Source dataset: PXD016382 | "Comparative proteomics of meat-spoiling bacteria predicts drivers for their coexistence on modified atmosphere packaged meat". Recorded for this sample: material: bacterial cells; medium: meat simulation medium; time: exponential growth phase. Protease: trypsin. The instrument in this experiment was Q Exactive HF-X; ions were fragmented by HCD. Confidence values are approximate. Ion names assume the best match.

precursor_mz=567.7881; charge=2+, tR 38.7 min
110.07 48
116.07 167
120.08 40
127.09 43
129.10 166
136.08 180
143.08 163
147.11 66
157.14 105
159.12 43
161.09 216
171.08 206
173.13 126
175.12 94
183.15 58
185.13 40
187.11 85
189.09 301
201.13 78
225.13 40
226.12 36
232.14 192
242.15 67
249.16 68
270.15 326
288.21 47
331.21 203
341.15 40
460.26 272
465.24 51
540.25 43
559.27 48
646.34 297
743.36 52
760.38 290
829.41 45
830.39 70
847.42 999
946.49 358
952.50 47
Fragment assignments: {"y(1) +R": 175.12, "y(2) +G": 232.14, "y(3) +V": 331.21, "y(4) +E": 460.26, "y(5) +W": 646.34, "y(6) +N": 760.38, "y(7) +S": 847.42, "y(8) +V": 946.49, "b(2) +ST": 189.09, "y(6)-NH3": 743.36, "y(7)-H2O": 829.41, "y(7)-NH3": 830.39, "y(8)-NH3 2+": 465.24, "b(2)-H2O": 171.08, "b(3)-H2O": 270.15, "a(2)": 161.09, "precursor-NH3 2+": 559.27, "internal VS-CO": 159.12, "internal TV-CO": 173.13, "internal VS": 187.11, "internal TV": 201.13}
ID: STVSNWEVGR
Probability: 99%
Monoisotopic mass: 1133.5465 Da | Mass error: +13.3 ppm | Protein's organism: Brochothrix thermosphacta | Order not shown by the fragments: S1-T2